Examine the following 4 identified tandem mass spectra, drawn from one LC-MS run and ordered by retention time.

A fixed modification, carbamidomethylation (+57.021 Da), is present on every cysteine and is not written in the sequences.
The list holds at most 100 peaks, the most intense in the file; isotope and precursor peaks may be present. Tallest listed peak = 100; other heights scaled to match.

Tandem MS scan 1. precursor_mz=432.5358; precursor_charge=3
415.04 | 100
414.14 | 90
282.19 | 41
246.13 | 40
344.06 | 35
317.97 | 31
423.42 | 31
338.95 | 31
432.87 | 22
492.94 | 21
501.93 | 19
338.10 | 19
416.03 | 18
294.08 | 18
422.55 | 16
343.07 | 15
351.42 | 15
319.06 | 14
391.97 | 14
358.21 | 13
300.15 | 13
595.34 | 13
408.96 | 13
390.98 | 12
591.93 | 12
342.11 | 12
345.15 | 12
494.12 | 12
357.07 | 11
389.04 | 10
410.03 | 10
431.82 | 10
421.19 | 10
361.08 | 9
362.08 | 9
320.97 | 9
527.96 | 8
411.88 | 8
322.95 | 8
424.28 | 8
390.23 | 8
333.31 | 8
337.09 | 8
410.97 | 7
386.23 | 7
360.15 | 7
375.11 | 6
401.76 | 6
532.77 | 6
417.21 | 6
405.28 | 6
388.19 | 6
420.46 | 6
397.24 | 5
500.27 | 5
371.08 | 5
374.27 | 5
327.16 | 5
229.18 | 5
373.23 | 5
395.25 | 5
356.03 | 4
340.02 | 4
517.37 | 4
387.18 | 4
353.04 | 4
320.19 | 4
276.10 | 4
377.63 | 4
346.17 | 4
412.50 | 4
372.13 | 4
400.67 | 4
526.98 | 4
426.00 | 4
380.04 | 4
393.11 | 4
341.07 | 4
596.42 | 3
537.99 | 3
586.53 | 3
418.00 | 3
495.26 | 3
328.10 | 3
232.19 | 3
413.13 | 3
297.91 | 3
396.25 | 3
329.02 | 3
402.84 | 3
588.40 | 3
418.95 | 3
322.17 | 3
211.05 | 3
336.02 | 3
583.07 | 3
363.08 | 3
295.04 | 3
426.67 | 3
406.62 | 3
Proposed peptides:
  LKDCPSGEDFK, probability 99%
Error: -0.6 ppm
Share of listed intensity explained: 10%
Source protein: Probable JmjC domain-containing histone demethylation protein 2C (Jmjd1c, Q69ZK6)
Measured neutral mass: 1294.586 Da
Peak identities:
y2 294.08
b6 2+ 351.42
b3 357.07
y3 408.96
b9 2+ 501.93
y9 2+ 527.96
y10 2+ 591.93
y5 595.34
y5 isotope 596.42

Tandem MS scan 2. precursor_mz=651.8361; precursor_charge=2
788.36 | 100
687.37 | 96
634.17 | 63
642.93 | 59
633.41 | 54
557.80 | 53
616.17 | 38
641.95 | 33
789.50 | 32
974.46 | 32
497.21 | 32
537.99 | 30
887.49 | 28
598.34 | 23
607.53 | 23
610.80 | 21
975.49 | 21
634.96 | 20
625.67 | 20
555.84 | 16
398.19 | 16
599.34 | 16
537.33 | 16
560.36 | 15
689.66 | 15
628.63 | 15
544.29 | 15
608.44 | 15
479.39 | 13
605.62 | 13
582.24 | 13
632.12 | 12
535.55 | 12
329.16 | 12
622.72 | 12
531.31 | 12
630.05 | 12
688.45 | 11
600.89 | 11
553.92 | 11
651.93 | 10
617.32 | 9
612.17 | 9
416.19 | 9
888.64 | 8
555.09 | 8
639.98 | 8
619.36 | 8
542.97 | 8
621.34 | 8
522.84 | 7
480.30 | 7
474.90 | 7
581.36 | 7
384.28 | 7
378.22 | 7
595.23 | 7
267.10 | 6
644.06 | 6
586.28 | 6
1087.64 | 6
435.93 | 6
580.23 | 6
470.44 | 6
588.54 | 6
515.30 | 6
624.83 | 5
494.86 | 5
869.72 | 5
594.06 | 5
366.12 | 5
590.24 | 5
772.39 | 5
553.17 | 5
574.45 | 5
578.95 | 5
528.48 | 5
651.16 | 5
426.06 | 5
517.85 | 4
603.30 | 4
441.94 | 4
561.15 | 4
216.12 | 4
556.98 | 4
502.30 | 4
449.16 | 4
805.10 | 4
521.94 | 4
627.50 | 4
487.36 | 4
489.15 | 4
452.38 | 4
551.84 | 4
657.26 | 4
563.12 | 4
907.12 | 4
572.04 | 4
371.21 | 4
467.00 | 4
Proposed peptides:
  NTLSVTPTGQER, probability 99%
Error: +0.1 ppm
Share of listed intensity explained: 41%
Source protein: Transcription factor HIVEP2 (Hivep2, Q3UHF7)
Measured neutral mass: 1301.658 Da
Peak identities:
b2 216.12
b3 329.16
b4-H2O 398.19
b4 416.19
a5 487.36
y4 489.15
b5-H2O 497.21
b5 515.30
y10 2+ 544.29
y5 590.24
b6-H2O 598.34
b6 616.17
b6 isotope 617.32
prec-H2O 2+ 642.93
y6 687.37
y6 isotope 688.45
y7 788.36
y7 isotope 789.50
y8 887.49
y8 isotope 888.64
y9 974.46
y9 isotope 975.49
y10 1087.64

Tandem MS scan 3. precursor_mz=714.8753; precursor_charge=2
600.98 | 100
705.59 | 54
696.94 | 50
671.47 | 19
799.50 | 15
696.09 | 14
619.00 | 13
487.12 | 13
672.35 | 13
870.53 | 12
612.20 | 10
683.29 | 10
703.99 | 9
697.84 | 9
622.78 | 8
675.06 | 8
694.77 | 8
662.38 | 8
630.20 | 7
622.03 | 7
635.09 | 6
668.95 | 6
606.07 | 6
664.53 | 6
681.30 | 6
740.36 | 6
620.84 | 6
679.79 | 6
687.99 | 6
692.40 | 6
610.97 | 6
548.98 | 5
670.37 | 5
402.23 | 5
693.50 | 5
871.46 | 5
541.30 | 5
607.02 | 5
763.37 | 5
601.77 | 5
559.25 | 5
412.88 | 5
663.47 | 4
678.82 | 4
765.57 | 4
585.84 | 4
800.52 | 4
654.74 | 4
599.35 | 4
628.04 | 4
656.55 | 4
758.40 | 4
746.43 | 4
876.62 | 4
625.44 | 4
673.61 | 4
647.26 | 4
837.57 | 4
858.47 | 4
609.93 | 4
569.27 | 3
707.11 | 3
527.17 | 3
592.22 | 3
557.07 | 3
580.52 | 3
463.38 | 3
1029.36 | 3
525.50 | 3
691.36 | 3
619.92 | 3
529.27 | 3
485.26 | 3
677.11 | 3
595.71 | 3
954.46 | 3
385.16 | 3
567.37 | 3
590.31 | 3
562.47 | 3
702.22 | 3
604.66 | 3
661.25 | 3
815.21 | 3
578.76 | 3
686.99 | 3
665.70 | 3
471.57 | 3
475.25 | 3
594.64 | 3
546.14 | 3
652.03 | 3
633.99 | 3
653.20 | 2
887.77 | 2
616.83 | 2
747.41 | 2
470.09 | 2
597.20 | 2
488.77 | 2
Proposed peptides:
  AETGTVAGAPVSVNR, probability 98%
Error: -0.6 ppm
Share of listed intensity explained: 21%
Source protein: Beta-gamma crystallin domain containing 3 (Crybg3, A0A338P6N4)
Measured neutral mass: 1427.736 Da
Peak identities:
y4 475.25
b6-H2O 541.30
b6 559.25
b7-H2O 612.20
y6 671.47
prec-H2O 2+ 705.59
b9-H2O 740.36
b9 758.40
y8 799.50
y8 isotope 800.52
y9 870.53
y9 isotope 871.46
b11 954.46

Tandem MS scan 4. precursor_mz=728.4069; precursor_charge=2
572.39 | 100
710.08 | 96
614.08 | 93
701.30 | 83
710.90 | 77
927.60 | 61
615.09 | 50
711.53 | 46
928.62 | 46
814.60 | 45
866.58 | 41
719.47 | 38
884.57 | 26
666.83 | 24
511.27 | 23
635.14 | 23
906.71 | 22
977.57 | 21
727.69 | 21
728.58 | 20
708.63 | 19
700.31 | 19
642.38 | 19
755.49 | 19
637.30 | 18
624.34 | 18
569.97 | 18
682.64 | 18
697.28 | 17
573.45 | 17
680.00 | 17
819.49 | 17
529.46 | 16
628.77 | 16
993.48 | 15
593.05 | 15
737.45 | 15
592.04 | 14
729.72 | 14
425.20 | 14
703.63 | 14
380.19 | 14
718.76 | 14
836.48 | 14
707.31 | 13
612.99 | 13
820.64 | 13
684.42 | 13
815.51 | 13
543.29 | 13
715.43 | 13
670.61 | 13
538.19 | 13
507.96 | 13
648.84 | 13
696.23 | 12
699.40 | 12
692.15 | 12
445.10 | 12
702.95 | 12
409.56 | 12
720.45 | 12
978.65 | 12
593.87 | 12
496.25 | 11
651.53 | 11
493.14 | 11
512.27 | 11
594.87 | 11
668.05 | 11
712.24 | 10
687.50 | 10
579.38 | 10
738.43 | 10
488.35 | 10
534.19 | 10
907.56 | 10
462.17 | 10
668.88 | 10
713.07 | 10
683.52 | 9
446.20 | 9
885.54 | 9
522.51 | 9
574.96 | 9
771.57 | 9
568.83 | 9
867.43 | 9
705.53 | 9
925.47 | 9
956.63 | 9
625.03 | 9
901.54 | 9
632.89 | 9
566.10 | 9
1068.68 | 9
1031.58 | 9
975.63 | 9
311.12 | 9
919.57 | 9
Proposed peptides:
  EAQSILLEPSQLK, probability 99%
Error: +0.8 ppm
Share of listed intensity explained: 32%
Source protein: Lysosomal-trafficking regulator (Lyst, P97412)
Measured neutral mass: 1454.799 Da
Peak identities:
b3-H2O 311.12
b5-H2O 511.27
y5 572.39
y5 isotope 573.45
b6-H2O 624.34
b6 642.38
y6-NH3 684.42
y6 701.30
prec-H2O 2+ 719.47
b7-H2O 737.45
b7 755.49
y7 814.60
y7 isotope 815.51
b8-H2O 866.58
b8-H2O isotope 867.43
b8 884.57
b8 isotope 885.54
y8 927.60
y8 isotope 928.62
b10 1068.68

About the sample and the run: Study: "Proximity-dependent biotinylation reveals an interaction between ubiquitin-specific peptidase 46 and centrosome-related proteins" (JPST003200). Sample from Mus musculus. Streptavidin pull-down of biotinylated proteins, SDS-PAGE cut into 15 slices per lane, in-gel trypsin digestion; nanoLC C18 with LTQ-Orbitrap Velos Pro, top-12 data-dependent ion-trap CID, Mascot search. Protease: trypsin. Fragment m/z values are accurate only to about 0.5.